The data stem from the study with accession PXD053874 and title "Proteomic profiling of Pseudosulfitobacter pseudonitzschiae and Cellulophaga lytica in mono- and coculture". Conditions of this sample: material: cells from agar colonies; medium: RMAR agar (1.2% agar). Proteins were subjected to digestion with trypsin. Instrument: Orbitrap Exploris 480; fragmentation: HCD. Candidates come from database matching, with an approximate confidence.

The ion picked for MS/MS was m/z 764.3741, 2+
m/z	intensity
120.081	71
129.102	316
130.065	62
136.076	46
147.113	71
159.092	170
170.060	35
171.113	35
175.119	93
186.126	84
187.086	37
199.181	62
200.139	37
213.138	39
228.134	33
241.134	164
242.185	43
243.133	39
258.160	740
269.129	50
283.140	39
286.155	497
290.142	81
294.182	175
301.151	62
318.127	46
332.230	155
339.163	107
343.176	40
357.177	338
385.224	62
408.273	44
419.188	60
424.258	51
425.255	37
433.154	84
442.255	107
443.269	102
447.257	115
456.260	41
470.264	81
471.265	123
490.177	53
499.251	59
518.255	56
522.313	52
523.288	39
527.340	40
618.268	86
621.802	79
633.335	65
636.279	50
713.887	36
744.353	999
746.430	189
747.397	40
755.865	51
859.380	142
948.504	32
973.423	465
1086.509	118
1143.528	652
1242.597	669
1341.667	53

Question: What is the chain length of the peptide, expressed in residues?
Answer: 13 residues in total.

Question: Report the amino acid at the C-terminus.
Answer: R, arginine.

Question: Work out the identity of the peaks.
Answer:
ion	m/z
immonium W	159.09
int. GI	171.11
y(1)	175.12
int. IN-CO	200.14
int. IN	228.13
a(2)	258.16
b(2)	286.16
b(3)	385.22
y(3)	419.19
y(4)	518.26
y(11)^2	621.80
y(6)	744.35
prec-NH3^2	755.87
y(7)	859.38
y(8)	973.42
y(9)	1086.51
y(10)	1143.53
y(11)	1242.60
y(12)	1341.67

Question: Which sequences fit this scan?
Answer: {"WVVGINDPEVEDR": "99%"}

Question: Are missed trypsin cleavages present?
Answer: No missed sites.

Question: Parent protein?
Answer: FAD:protein FMN transferase (Celly_0623, F0RB56, Cellulophaga lytica), residues 218 to 230.